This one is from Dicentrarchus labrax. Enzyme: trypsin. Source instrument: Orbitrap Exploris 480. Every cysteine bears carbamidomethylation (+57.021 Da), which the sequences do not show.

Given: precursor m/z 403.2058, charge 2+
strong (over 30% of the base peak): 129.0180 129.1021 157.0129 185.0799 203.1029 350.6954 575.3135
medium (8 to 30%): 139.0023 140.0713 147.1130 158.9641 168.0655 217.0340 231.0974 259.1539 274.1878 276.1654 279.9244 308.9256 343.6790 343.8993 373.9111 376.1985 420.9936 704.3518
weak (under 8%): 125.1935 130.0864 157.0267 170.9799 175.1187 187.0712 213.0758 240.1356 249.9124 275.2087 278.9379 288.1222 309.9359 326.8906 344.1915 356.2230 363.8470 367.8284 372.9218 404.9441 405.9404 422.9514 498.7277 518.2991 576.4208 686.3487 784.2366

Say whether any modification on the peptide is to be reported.
No, nothing to report.

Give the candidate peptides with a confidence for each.
  TEGNEKK (0.95)

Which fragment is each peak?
{"147.1130": "y1", "275.2087": "y2", "518.2991": "y4", "575.3135": "y5", "704.3518": "y6", "231.0974": "b2", "288.1222": "b3", "129.1021": "y1-18", "130.0864": "y1-17", "686.3487": "y6-18", "343.6790": "y6-18^2", "203.1029": "a2"}